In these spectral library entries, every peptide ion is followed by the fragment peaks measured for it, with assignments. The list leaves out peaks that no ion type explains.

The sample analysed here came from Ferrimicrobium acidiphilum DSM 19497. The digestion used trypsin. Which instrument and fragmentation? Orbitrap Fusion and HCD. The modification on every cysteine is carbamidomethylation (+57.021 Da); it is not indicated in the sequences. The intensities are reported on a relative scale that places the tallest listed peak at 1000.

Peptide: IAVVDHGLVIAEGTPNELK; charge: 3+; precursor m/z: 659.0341
157.13/72 (a2), 173.09/22 (internal AE-CO), 185.13/149 (b2), 201.09/57 (internal AE),
260.20/28 (y2), 284.20/27 (b3), 300.67/60 (y5++), 314.17/29 (internal VVD),
341.15/57 (internal PNE), 351.20/22 (y6++), 389.24/61 (y3), 403.23/53 (b8++),
452.77/78 (b9++), 470.74/23 (y9-H2O++), 509.31/35 (b10++), 527.28/22 (y10-H2O++),
544.83/26 (b11++), 600.34/350 (y5), 635.35/32 (b6), 653.03/22 (p-H2O+++),
692.38/73 (b7), 701.39/111 (y6), 740.40/89 (y7-H2O), 741.39/40 (y7-NH3),
758.41/584 (y7), 777.46/31 (a8), 805.46/354 (b8), 846.46/40 (y16++),
869.44/129 (y8-H2O), 876.53/54 (a9), 886.99/21 (y17-H2O++), 887.45/400 (y8),
895.99/116 (y17++), 896.49/140 (y17++ iso1), 904.53/1000 (b9), 931.51/60 (y18++),
932.01/85 (y18++ iso1), 940.48/100 (y9-H2O), 958.49/490 (y9), 1017.61/296 (b10),
1053.55/28 (y10-H2O), 1071.57/123 (y10), 1088.65/128 (b11), 1170.65/25 (y11),
1274.70/23 (b13)
Chance of being right: 99%

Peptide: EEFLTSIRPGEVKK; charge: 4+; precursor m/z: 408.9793
147.11/169 (y1), 161.09/44 (internal TS-CO), 173.13/170 (internal SI-CO), 187.14/34 (internal LT-CO),
187.64/40 (y3++), 189.09/28 (internal TS), 201.12/28 (internal SI), 215.14/44 (internal LT),
231.10/64 (a2), 233.16/259 (internal FL-CO), 241.08/148 (b2-H2O), 259.09/71 (b2),
261.16/56 (internal FL), 275.21/60 (y2), 338.54/59 (y9+++), 372.22/54 (y10+++),
374.28/59 (y3), 388.15/79 (b3-H2O), 406.16/52 (b3), 407.25/93 (y7++),
454.78/31 (y8-H2O++), 458.27/35 (internal TSIR), 463.79/293 (y8++), 498.30/44 (y9-H2O++),
498.80/45 (y9-H2O++ iso1), 507.31/802 (y9++), 511.29/34 (internal PGEVK), 548.83/79 (y10-H2O++),
557.83/1000 (y10++), 605.37/30 (y11-H2O++), 614.37/184 (y11++), 657.39/86 (y6)
Chance of being right: 99%

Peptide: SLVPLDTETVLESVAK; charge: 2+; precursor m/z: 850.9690
173.13/56 (a2), 183.15/32 (internal PL-CO), 201.12/217 (b2), 211.14/28 (internal PL),
300.19/66 (b3), 326.17/43 (internal PLD), 404.25/16 (y4), 533.29/18 (y5),
556.26/22 (internal PLDTE), 646.38/60 (y6), 692.37/78 (y13-H2O++), 701.38/1000 (y13++),
745.44/23 (y7), 750.91/129 (y14++), 846.49/74 (y8), 975.53/35 (y9),
1076.58/69 (y10), 1191.61/154 (y11), 1304.69/40 (y12), 1401.75/579 (y13)
Chance of being right: 99%